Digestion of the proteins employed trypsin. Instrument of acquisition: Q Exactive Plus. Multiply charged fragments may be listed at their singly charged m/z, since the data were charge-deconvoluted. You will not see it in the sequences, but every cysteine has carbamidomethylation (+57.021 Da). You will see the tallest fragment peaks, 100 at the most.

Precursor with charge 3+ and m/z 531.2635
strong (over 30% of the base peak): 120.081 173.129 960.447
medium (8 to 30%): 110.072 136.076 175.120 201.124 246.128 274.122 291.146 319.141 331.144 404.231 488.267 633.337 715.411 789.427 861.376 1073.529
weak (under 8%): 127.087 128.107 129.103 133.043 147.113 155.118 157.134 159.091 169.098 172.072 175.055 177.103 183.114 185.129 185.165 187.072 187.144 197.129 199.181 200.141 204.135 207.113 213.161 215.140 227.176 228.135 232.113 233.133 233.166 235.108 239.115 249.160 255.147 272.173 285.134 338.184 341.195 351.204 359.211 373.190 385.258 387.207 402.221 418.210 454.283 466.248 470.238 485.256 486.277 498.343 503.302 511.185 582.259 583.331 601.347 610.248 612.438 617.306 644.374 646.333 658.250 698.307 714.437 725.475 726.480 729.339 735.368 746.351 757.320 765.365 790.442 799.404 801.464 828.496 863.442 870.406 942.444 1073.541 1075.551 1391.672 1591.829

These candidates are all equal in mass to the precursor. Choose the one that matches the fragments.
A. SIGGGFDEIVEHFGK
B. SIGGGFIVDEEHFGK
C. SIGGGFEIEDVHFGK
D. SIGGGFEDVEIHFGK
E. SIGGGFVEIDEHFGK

B - SIGGGFIVDEEHFGK. b and y ions matched to peaks: 8 for A, 11 for B, 7 for C, 8 for D and 8 for E.

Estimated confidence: 0.99
Identified fragments: a2 at 173.129; y8 at 960.447; immonium F at 120.081; y7 at 861.376; internal-GGGF at 319.141; y9 at 1073.529; b2 at 201.124; immonium H at 110.072; y4 at 488.267; y1-H2O at 129.103; y6 at 746.351; y3 at 351.204; y5 at 617.306; y1 at 147.113; internal-IV-CO at 185.165; internal-HF at 285.134; y2 at 204.135; internal-IGG at 228.135; y13 at 1391.672; y8-H2O at 942.444; b2-H2O at 183.114; internal-GGG at 172.072; internal-IV at 213.161